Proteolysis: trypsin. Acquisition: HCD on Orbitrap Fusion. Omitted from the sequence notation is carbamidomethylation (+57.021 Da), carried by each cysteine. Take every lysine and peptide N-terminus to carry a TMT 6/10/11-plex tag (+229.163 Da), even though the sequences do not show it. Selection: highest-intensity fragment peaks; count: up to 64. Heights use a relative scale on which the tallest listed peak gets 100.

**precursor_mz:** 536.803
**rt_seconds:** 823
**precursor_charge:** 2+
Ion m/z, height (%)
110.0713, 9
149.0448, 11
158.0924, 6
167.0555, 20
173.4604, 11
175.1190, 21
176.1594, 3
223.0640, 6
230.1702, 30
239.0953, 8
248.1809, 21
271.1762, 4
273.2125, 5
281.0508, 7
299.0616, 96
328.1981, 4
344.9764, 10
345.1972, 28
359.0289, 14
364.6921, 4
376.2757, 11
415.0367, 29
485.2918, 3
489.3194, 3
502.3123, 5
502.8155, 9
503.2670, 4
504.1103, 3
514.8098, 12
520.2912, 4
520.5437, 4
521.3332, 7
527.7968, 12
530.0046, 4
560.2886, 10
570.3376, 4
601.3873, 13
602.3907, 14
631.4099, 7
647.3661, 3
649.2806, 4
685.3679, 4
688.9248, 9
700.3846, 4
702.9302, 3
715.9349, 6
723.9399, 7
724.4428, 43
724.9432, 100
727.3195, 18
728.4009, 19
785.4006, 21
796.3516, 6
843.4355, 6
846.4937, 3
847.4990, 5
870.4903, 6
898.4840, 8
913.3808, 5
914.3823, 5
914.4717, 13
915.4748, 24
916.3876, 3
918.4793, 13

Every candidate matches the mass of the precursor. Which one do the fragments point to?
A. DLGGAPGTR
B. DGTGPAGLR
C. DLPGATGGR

It is B, DGTGPAGLR. Matching b and y ions: 4 for A, 8 for B and 4 for C.

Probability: 0.99
Identified fragments: 175.1190 = y1, 570.3376 = y6, 728.4009 = y8, 345.1972 = b1, 503.2670 = b3, 560.2886 = b4, 785.4006 = b7, 898.4840 = b8, 158.0924 = y1-NH3, 271.1762 = y2-NH3, 328.1981 = y3-NH3, 870.4903 = a8, 527.7968 = prec-H2O++, 230.1702 = intact tag